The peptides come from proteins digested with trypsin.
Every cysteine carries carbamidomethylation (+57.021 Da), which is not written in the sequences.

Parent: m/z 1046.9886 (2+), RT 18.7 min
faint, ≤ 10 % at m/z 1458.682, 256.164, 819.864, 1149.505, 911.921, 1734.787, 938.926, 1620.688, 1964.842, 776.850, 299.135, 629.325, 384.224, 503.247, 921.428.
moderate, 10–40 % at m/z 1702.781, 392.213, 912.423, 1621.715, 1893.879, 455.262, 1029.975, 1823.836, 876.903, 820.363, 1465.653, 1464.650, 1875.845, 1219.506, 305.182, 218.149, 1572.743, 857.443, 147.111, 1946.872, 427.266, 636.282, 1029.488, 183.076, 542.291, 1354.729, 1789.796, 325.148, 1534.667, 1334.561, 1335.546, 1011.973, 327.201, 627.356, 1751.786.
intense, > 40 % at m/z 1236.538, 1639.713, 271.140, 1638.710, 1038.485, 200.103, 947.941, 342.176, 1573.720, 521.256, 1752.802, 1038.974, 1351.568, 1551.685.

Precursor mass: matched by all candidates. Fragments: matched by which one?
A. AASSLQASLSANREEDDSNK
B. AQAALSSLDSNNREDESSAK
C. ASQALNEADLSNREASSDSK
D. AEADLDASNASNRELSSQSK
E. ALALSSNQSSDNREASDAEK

Candidate B. The b and y ion matches total 4 for A, 27 for B, 2 for C, 2 for D and 3 for E.

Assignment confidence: 0.99
Interpreted peaks: 1236.538 [y11+], 1639.713 [y15+ isotope], 271.140 [b3+], 1638.710 [y15+], 1038.485 [parent-NH3++], 200.103 [b2+], 342.176 [b4+], 521.256 [y5+], 1351.568 [y12+], 1551.685 [y14+], 392.213 [y4+], 1893.879 [y18+], 455.262 [b5+], 1465.653 [y13+ isotope], 1464.650 [y13+], 1875.845 [b18+], 1219.506 [y11-NH3+], 305.182 [y3+], 218.149 [y2+], 1572.743 [b15+], 857.443 [b9+], 147.111 [y1+], 1946.872 [b19+], 427.266 [a5+], 636.282 [y6+], 183.076 [b2-NH3+], 542.291 [b6+], 325.148 [b4-NH3+], 1534.667 [y14-NH3+], 1334.561 [y12-NH3+], 1751.786 [y16+], 256.164 [internal AAL], 819.864 [y15++], 1149.505 [y10+], 911.921 [y17++], 1734.787 [y16-NH3+], 938.926 [y18-NH3++], 1620.688 [y15-H2O+], 629.325 [b7+], 384.224 [internal QAAL], 503.247 [y5-H2O+], 921.428 [y8+]